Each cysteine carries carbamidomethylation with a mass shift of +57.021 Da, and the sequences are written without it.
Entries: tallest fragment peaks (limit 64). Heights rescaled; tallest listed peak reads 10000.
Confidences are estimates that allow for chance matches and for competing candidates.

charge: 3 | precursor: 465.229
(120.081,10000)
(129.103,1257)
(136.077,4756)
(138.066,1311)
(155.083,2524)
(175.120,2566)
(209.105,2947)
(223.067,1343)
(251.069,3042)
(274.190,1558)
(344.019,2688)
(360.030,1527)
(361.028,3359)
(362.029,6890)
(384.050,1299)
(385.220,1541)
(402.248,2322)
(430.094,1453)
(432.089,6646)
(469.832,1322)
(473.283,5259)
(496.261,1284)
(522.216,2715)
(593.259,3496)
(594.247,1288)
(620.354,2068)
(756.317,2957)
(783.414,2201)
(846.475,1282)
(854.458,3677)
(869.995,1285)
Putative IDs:
1. EAMAHAYFAQVR [99%]
Molecular formula: C62H92N18O17S | Calculated mass: 1392.6609 Da | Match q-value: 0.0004 | Neutral mass: 1392.665 Da | Order not fixed by the main ion series: E1-A4
Peak labels: Imm-F at 120.081, Imm-Y at 136.077, y(1) at 175.120, AH internal at 209.105, y(2) at 274.190, y(3)-17 at 385.220, y(3) at 402.248, y(4) at 473.283, y(8)^2+ at 496.261, b(5)-18 at 522.216, b(6)-18 at 593.259, y(5) at 620.354, b(7)-18 at 756.317, y(6) at 783.414, y(7) at 854.458

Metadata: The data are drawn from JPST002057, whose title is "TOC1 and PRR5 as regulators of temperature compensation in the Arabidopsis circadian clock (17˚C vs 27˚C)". Sample species: Arabidopsis thaliana. The study asks how the Arabidopsis circadian clock keeps a near-24 h period across ambient temperatures, focusing on the clock repressors TOC1 and PRR5 and their temperature-dependent ubiquitination and degradation by the E3 ligase LKP2. Peptides were generated by digestion with trypsin. Instrument and fragmentation method: Orbitrap Exploris 480, HCD.